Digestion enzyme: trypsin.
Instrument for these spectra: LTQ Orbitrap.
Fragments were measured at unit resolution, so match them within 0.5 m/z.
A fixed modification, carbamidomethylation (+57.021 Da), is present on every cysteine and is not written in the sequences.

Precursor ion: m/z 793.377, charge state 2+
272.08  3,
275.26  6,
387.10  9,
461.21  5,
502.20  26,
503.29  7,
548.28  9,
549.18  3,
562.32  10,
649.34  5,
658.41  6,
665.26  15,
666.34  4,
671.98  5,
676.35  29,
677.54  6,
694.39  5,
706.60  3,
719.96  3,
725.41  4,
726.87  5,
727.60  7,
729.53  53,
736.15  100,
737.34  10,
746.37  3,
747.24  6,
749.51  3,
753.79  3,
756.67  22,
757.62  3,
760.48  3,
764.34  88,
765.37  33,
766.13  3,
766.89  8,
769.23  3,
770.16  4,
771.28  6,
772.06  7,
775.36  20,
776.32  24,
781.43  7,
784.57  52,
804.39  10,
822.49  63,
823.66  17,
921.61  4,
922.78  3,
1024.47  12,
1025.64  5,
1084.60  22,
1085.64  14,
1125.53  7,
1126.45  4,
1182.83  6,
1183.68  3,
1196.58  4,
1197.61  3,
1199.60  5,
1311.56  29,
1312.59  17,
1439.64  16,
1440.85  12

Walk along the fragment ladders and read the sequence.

The 2+ precursor ion, m/z 793.377, has neutral mass 1584.739 Da.

The y series is read from the C-terminus and starts from water plus a proton (19.018):
y2 275.26: +256.24 = a gap consistent with K/Q + K/Q
y 562.32: +287.06 = a mass that would fit M + R, or T + W
y 725.41: +163.09 = Y
y 822.49: +97.08 = P
y 921.61: +99.12 = V
y 1084.60: +162.99 = Y
y 1199.60: +115.00 = D
The whole peptide (MH+) lies 386.15 above the last y ion, matching an unassigned stretch

We read the b series from the N-terminus, starting from a proton (1.007):
b2 272.08: +271.07 = a mass that would fit D + R
b3 387.10: +115.02 = D
b4 502.20: +115.10 = D
b5 665.26: +163.06 = Y
b6 764.34: +99.08 = V
b8 1024.47: +260.13 = a mass that would fit E + M, or F + L/I, or L/I + M(+15.99), or P + Y
b9 1125.53: +101.06 = T
b 1311.56: +186.03 = a mass that would fit W, or A + D, or E + G, or S + V
b 1439.64: +128.08 = K/Q
MH+ less water exceeds the last b ion by 128.10, corresponding to K/Q

So far the sequence reads [271.07]DDYVPYT[186.03](K/Q)(K/Q), with masses in place of the unread parts.

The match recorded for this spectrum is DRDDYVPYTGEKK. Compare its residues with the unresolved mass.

271.07: DR, 271.128 by calculation
186.03: GE, 186.064 by calculation
Its calculated mass is 1584.742 Da, and the precursor gives 1584.739.

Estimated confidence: high
Assignments: 275.26 y2, 562.32 y5, 725.41 y6, 822.49 y7, 921.61 y8, 1084.60 y9, 1199.60 y10, 736.15 y12 2+, 272.08 b2, 387.10 b3, 502.20 b4, 665.26 b5, 764.34 b6, 1024.47 b8, 1125.53 b9, 1311.56 b11, 1439.64 b12, 804.39 y7-H2O, 726.87 y12-H2O 2+, 746.37 b6-H2O, 747.24 b6-NH3, 784.57 parent-H2O 2+, 503.29 b4 isotope, 666.34 b5 isotope, 765.37 b6 isotope, 823.66 y7 isotope, 1025.64 b8 isotope, 1085.64 y9 isotope, 1126.45 b9 isotope, 1312.59 b11 isotope